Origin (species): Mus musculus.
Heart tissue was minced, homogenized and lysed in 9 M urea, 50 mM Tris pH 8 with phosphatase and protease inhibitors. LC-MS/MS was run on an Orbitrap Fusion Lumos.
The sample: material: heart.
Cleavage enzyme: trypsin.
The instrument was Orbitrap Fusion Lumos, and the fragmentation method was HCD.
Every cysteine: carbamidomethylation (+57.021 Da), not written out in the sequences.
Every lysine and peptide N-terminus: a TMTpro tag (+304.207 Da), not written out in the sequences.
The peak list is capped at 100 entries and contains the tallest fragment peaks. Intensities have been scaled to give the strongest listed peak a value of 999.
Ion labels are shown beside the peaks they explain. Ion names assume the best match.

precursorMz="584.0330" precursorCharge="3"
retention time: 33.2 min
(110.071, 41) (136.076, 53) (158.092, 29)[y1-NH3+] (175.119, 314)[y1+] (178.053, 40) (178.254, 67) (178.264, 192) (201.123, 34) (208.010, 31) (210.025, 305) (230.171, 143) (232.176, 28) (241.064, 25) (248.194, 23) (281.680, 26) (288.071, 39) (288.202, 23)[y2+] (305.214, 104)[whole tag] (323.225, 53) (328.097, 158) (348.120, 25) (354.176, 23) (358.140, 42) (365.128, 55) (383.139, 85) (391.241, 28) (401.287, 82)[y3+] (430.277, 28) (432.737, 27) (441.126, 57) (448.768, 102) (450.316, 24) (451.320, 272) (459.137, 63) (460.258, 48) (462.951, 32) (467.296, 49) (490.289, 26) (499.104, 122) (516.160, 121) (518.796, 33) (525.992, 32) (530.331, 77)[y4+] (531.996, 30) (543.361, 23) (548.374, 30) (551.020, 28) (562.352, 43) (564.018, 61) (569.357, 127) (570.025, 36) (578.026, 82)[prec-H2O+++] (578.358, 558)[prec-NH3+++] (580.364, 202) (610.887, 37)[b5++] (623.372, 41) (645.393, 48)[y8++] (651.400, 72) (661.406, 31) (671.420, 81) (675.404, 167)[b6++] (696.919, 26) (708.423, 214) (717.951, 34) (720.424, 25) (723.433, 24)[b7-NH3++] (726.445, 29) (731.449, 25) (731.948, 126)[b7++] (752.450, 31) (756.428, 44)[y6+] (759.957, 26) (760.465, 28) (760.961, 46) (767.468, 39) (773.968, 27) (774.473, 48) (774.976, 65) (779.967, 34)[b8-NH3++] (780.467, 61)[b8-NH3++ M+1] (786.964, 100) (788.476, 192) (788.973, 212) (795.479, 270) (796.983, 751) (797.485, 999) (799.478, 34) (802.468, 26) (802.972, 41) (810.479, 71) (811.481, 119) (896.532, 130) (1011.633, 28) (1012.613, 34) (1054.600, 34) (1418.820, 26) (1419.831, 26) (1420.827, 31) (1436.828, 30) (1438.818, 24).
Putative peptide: RKTPEELLR - confident
Elemental formula: C65[13C]14H138N18[15N]4O21
Share of listed intensity explained: 20%
From protein: Charged multivesicular body protein 2a (Chmp2a, Q9DB34)
Observed mass: 1749.077 Da
Order taken from the database: K2-T3, P4-E5